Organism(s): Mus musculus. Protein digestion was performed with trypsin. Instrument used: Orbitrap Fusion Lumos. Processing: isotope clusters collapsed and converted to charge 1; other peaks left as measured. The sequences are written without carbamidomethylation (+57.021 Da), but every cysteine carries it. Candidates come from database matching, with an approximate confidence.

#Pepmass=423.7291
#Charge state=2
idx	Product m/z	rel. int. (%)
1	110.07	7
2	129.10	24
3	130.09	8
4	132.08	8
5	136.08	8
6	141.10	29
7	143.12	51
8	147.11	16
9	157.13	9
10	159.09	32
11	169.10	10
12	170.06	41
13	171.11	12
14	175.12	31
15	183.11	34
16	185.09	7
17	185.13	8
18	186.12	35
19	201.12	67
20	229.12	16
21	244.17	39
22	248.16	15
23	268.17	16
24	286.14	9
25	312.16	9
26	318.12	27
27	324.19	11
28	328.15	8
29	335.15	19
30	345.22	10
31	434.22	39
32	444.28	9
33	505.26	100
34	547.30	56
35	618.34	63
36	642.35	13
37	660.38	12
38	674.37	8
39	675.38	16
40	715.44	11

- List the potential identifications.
  EVIAVCR [very high]

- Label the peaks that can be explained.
  175.12 y1; 335.15 y2; 434.22 y3; 505.26 y4; 618.34 y5; 229.12 b2; 318.12 y2-NH3; 324.19 b3-H2O; 201.12 a2

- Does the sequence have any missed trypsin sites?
  It has none.

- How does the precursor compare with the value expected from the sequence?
  Theoretical m/z 423.7287; mass error +0.9 ppm.